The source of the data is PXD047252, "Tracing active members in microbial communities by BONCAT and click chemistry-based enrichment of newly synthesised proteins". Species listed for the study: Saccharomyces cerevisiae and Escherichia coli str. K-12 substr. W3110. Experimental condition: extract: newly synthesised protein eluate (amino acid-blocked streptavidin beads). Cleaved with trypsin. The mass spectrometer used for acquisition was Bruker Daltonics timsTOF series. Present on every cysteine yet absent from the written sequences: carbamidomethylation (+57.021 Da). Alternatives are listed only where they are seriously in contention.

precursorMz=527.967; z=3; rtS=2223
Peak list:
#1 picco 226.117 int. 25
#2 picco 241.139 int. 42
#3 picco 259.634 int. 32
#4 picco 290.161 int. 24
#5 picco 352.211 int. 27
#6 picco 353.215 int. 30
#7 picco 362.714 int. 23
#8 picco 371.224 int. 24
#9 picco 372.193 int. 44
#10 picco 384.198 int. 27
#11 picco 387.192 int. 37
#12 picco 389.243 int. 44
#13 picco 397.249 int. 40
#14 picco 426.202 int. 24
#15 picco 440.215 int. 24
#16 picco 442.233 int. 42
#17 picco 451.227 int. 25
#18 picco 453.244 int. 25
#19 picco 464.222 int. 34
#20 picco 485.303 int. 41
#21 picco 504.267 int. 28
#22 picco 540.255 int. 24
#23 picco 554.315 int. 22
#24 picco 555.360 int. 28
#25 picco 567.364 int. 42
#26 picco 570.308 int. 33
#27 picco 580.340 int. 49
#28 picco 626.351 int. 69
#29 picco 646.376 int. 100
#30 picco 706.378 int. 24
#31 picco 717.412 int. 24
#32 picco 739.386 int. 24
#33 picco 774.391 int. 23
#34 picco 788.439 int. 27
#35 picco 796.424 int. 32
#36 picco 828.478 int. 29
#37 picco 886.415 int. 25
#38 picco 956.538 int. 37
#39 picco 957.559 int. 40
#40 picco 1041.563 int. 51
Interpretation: AINLVDPAAAGTVIEK (prob. 90%)
Molecular formula: C70H120N18O23 | Theoretical neutral mass: 1580.8774 Da | Bond coverage: 4 of 15 | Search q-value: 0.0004 | Protein match: D-galactose/methyl-galactoside binding periplasmic protein MglB (mglB, P0AEE5) | Location: 87-102 | Organism: Escherichia coli | Measured neutral mass: 1580.879 Da | Residues the ladder does not order: A1-D6, P7-A9, G11-V13, I14-K16
Annotated peaks:
389.243 → y3
646.376 → y6
717.412 → y7
956.538 → y10
626.351 → b6
371.224 → y3-H2O
706.378 → b7-NH3